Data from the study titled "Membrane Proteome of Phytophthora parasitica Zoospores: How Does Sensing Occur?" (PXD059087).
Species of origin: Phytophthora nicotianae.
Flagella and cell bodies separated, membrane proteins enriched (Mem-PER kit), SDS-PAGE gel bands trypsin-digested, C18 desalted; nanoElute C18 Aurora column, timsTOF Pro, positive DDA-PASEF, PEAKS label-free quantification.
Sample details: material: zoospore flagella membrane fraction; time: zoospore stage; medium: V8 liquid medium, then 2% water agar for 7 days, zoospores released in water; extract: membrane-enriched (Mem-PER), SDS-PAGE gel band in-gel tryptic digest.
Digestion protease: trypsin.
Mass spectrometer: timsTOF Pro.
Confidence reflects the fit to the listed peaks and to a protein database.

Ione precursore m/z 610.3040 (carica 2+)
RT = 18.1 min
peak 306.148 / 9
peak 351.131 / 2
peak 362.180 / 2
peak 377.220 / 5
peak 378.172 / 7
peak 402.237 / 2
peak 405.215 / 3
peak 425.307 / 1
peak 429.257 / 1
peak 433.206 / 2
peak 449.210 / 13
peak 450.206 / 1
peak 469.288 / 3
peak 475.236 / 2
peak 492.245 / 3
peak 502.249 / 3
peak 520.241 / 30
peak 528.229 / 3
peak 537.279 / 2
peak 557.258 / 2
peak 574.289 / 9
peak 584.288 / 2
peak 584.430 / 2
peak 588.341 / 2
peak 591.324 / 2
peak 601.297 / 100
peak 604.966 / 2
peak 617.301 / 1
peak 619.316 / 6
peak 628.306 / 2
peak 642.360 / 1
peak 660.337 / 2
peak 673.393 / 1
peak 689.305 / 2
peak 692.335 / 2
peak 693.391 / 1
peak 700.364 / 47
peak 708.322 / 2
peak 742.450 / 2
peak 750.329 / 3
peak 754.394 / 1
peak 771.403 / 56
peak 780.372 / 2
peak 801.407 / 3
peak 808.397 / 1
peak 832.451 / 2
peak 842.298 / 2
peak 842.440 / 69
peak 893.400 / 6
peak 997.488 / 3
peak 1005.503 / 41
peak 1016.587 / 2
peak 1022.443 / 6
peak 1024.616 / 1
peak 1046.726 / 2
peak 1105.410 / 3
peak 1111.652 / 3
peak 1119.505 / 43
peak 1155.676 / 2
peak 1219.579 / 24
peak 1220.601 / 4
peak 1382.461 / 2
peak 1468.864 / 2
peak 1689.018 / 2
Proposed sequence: DVYAAVPAEER (very strong)
Precursor error: +4.4 ppm
Matched intensity: 68%
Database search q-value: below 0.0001
Identified fragments:
ion	m/z
y5	601.30
y8	842.44
y7	771.40
y6	700.36
y9	1005.50
b5	520.24
b4	449.21
int(YAA)	306.15
b3	378.17
b6	619.32
a5	492.25
int(VYAA)	405.22
y3	433.21